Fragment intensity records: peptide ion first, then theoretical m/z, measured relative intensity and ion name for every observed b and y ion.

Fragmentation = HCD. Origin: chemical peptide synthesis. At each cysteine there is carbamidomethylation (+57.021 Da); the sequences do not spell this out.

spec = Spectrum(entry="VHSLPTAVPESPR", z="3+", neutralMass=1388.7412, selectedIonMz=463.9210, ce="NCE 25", mz=[585.2991,293.1532,706.3882,359.2037,488.2463,805.4567,437.2507,353.6978,635.3511,342.6874,237.1346,324.1666,684.3675], relInt=[100,90,35,10,8,7,6,5,4,3,2,2,2], ion=["y5","y5 2+","b7","y3","y4","b8","b4","b7 2+","b6","y6 2+","b2","b3","y6"])

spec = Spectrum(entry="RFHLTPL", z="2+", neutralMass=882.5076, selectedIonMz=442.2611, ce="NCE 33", mz=[229.1547,441.2357,655.3674,554.3198,328.1874,330.2024,277.6635,304.1768,376.7137], relInt=[100,35,23,11,7,4,3,3,2], ion=["y2","b3","b5","b4","b5 2+","y3","b4 2+","b2","b6 2+"])

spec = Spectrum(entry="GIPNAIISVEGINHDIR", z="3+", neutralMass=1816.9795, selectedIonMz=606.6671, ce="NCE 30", mz=[626.8359,824.4373,288.2030,953.4799,570.2938,718.8964,775.9179,1139.5803,654.3318,1252.6644,683.3779,412.7223,1052.5483,171.1128,477.2436,526.7778,540.2889,767.4158,175.1190,327.6695,403.2299], relInt=[100,92,90,72,62,56,51,46,33,31,30,23,18,16,16,13,13,13,10,5,5], ion=["y11 2+","y7","y2","y8","y10 2+","y13 2+","y14 2+","y10","y5","y11","y12 2+","y7 2+","y9","b2","y8 2+","y9 2+","y4","y6","y1","y5 2+","y3"])